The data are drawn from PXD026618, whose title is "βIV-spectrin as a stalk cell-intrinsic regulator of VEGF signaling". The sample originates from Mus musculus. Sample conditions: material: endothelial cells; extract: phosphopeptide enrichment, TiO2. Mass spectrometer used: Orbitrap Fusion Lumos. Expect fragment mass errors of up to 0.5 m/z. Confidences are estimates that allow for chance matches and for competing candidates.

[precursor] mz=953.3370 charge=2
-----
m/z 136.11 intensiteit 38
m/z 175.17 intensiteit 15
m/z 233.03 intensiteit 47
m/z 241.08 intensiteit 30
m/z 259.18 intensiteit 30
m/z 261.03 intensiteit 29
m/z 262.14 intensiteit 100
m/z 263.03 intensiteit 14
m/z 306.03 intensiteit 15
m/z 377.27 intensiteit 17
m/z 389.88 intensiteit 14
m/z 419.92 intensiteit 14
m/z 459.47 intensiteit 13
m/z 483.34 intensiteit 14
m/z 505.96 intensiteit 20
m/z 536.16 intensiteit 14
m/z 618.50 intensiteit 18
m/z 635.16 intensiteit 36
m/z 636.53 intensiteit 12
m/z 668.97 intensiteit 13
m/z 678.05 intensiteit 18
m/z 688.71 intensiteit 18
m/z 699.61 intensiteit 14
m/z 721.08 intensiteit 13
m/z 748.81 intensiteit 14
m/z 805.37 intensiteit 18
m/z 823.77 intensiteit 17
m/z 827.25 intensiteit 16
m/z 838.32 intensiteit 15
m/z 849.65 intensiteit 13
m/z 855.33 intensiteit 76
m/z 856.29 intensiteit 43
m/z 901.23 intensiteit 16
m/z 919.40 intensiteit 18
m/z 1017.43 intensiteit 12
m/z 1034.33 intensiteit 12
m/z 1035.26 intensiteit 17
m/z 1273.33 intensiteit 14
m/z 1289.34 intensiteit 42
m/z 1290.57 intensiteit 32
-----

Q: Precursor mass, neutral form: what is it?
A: The m/z less the proton mass (1.00728), all multiplied by 2, is 1904.659 Da.

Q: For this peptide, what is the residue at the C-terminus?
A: R (arginine).

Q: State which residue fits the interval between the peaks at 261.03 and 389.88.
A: Delta = 128.85; match: glutamate (E) (residue mass 129.04).

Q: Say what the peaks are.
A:
- y(1) +R, 175.17
- y(2) +S, 262.14
- y(3) +D, 377.27
- y(5) +EE, 635.16
- y(7) +GL, 805.37
- y(8) +N, 919.40
- y(9) +D, 1034.33
- y(14)(2+), 823.77
- b(2) +ME, 261.03
- b(3) +E, 389.88
- y(9)-NH3, 1017.43
- y(12)-H3PO4, 1289.34
- a(2), 233.03

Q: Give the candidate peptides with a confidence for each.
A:
- MEEEGS[+79.9663]EDNGLEEDSR 0.99

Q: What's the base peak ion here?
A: The m/z 262.14 peak is y(2), meaning the last 2 residues (SR), charge 1+.

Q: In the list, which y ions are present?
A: y1, y2, y3, y5, y7, y8, y9 and y14.